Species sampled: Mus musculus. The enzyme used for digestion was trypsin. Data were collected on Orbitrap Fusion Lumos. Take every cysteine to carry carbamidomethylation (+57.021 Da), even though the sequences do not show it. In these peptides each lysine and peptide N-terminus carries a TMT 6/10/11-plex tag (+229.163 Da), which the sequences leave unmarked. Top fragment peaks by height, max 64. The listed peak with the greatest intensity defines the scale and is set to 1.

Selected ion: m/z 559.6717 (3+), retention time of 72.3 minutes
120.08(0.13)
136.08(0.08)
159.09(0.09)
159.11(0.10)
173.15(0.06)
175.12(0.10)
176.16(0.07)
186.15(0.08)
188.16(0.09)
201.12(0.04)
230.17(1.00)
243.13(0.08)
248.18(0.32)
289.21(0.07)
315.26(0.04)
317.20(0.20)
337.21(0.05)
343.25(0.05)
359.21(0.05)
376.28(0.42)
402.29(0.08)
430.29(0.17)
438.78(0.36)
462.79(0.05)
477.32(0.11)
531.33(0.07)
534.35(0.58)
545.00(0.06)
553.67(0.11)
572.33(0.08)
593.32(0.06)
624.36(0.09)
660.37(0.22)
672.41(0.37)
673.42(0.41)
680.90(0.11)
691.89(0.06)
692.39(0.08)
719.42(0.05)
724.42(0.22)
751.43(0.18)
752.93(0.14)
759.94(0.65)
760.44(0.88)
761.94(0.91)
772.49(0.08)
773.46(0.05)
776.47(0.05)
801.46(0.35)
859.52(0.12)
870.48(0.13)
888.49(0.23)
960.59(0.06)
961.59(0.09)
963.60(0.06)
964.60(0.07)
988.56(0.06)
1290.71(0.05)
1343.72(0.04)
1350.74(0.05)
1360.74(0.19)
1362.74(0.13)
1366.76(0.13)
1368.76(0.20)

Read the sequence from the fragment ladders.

The precursor is at m/z 559.6717, its charge is 3+, and its neutral mass is 1675.993 Da.

The y series goes from the C-terminus, and its starting value is water plus a proton (19.018):
y1 376.28: +357.26 = K(+229.16)
y2 477.32: +101.04 = T
y3 534.35: +57.03 = G
Step from the final y ion to the whole peptide (MH+): 1142.65 = an unresolved gap

The b series goes from the N-terminus, and its starting value is a proton (1.007):
b1 317.20: +316.19 = S with the terminal +229.16
b2 430.29: +113.09 = L/I
b4 672.41: +242.12 = a gap that may be E + L/I, or N + Q (this step gives no order)
b5 801.46: +129.05 = E
b6 888.49: +87.03 = S

Across the two ladders, b 888.49 to the complement of y 534.35: 255.17 = a gap that may be R + V (this step gives no order)

Reading, N- to C-terminus: SL<242.12>ES<255.17>GTK (unresolved stretches are given as masses). L stands for leucine or isoleucine, which have the same mass.

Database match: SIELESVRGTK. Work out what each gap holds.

- EL: calculated 242.127, observed 242.12
- VR: calculated 255.170, observed 255.17
The whole peptide comes to 1675.987 Da, against 1675.993 measured.

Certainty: 99%
Fragment annotation: cleaved tag = 230.17, a1 = 289.21, b1 = 317.20, y4-NH3++ = 337.21, y1 = 376.28, a2 = 402.29, b2 = 430.29, y6++ = 438.78, y2 = 477.32, a3 = 531.33, y3 = 534.35, p-H2O+++ = 553.67, b8++ = 572.33, y9++ = 624.36, b4 = 672.41, y4-NH3 = 673.42, y10++ = 680.90, y5-NH3 = 772.49, a5 = 773.46, b5 = 801.46, y6-NH3 = 859.52, b6-H2O = 870.48, b6 = 888.49, y7-NH3 = 988.56